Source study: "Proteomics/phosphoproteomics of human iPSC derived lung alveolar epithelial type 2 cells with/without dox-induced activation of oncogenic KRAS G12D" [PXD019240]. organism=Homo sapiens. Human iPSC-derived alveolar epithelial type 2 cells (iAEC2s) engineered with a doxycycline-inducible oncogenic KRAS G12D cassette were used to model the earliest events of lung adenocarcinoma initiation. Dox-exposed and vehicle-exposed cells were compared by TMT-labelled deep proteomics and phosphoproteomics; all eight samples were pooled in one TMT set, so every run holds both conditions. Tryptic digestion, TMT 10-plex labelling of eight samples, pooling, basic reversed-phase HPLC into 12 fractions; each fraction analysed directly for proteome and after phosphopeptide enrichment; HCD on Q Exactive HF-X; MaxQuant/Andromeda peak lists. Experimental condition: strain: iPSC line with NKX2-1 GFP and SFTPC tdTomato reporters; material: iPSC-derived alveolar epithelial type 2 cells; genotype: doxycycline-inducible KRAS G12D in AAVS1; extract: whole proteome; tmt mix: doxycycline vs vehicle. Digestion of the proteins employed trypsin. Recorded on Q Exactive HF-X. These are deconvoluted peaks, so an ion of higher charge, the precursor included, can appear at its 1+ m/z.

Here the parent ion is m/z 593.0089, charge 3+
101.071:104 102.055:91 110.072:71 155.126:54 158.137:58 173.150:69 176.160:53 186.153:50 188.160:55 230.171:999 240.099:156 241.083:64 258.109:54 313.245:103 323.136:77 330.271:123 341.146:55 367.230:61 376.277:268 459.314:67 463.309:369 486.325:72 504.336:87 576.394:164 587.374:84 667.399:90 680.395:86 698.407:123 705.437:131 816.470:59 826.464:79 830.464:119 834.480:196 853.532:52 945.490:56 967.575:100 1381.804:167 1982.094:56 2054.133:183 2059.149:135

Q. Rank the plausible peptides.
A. EQTK[TMT6plex]QVEELSK[TMT6plex]
Estimated probability: 99%

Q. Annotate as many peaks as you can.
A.
Imm-Q 101.07
a1 102.06
tag ion 230.17
b2-H2O 240.10
b2-NH3 241.08
b2 258.11
b3-H2O 341.15
y1 376.28
y2 463.31
y3 576.39
int. QTK[TMT6plex] 587.37
b4-H2O 698.41
y4 705.44
y5-H2O 816.47
b5-H2O 826.46
y5 834.48